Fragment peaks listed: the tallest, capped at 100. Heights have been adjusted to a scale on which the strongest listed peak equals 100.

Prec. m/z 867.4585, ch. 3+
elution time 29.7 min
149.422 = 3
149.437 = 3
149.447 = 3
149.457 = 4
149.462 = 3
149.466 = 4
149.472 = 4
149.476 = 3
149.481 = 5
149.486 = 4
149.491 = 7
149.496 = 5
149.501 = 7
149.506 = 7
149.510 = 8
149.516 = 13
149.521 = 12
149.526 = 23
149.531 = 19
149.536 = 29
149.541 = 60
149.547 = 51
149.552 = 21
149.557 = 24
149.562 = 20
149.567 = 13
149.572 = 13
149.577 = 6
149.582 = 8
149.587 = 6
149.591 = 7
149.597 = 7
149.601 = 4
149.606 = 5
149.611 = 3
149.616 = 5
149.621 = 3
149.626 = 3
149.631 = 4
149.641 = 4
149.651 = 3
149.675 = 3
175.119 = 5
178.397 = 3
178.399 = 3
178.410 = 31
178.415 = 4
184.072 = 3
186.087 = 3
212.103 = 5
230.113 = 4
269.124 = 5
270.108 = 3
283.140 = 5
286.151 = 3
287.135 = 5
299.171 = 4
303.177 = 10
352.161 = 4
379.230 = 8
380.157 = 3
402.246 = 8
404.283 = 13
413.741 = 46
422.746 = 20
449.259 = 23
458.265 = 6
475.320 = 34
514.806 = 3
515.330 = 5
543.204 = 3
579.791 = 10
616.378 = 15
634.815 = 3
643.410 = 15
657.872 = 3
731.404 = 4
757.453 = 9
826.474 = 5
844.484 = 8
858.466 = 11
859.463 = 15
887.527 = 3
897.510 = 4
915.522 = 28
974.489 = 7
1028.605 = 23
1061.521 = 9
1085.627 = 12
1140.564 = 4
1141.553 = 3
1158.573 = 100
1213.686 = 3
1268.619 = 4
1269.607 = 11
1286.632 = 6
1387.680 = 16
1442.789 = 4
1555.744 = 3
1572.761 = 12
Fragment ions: y10 (1158.573), b2 (475.320), b7 (915.522), b8 (1028.605), y12 (1387.680), b4 (643.410), y5 (616.378), y7 (859.463), b1 (404.283), y14 (1572.761), b9 (1085.627), y11-NH3 (1269.607), y10^2 (579.791), y2 (303.177), y9 (1061.521), b5 (757.453), y3 (402.246), b6 (844.484), y8 (974.489), y11 (1286.632), int. GQT-H2O (269.124), int. PAN (283.140), b6-H2O (826.474), y4 (515.330), y1 (175.119), int. GQT (287.135), b12 (1442.789), b7-H2O (897.510), y6 (731.404), y11-H2O (1268.619), y10-H2O (1140.564), int. LGQ (299.171), y11-H2O^2 (634.815), y10-NH3 (1141.553), b10 (1213.686), y14-NH3 (1555.744), a7 (887.527), int. PSDQD (543.204), y2-NH3 (286.151)
Best match: (tmtpro)-VAPANSALGQTQPSDQDTLVQR (99%)
Modified residues: a TMTpro tag on the N-terminus; Formula: C103[13C]7H183N31[15N]2O39; Theoretical neutral mass: 2599.3526 Da; Mass error: +0.4 ppm; Cleavages seen: 20 of 21; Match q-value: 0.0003; Source protein: PDZ and LIM domain protein 5 (PDLIM5, Q96HC4)

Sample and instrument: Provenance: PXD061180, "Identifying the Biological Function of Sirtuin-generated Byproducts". The sample was taken from Homo sapiens. The sample: strain: HCT116; material: cell lysate; extract: soluble fraction after 48-58 °C heat gradient; multiplexed treatments: water control, O-acetyl-ADP-ribose, ADP-ribose, nicotinamide, NAD, AMP (1 mM each). Proteolytic enzyme: trypsin. Instrument = Orbitrap Fusion Lumos; fragmentation = HCD.